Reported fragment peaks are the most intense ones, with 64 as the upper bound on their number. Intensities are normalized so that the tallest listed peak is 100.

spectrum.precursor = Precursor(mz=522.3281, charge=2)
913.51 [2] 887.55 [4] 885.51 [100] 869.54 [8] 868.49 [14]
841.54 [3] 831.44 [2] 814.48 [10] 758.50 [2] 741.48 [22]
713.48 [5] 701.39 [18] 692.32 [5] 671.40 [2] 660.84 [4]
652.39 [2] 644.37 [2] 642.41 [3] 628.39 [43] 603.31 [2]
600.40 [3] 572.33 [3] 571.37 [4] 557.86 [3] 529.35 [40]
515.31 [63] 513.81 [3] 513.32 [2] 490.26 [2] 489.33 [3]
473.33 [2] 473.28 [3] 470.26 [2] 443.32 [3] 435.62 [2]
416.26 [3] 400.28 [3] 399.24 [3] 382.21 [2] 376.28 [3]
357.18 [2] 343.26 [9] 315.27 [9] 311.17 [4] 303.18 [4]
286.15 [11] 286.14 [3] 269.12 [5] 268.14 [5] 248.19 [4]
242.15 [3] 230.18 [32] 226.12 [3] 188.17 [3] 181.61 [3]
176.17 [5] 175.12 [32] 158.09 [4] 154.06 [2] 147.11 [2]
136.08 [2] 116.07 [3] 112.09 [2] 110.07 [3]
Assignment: [TMT6plex]-IGDIIQR 95%
Calculated monoisotopic mass: 1042.6338 Da; Matched intensity: 52%; Backbone bonds with an ion: 6 of 6; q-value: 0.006; From protein: Anaerobic glycerol-3-phosphate dehydrogenase subunit C (glpC, P0A997); Neutral mass: 1042.642 Da
Fragment annotation: 515.31 [b3], 628.39 [b4], 529.35 [y4], 175.12 [y1], 741.48 [b5], 701.39 [y6], 286.15 [y2-NH3], 343.26 [b1], 869.54 [b6], 713.48 [a5], 158.09 [y1-NH3], 303.18 [y2], 400.28 [b2], 286.14 [internal-GDI], 513.81 [p-NH3++], 416.26 [y3], 600.40 [a4], 242.15 [internal-IQ], 841.54 [a6], 399.24 [y3-NH3], 644.37 [y5], 513.32 [p-H2O++], 112.09 [immonium R-NH3], 470.26 [internal-DIIQ]

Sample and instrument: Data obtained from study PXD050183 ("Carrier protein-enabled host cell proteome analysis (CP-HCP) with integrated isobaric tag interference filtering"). In terms of species, the sample is from Escherichia coli. Sample conditions: strain: DH5-alpha; material: cell lysate digest; medium: LB broth. The sample was digested using trypsin. Note that the data were acquired on Orbitrap Fusion with HCD fragmentation.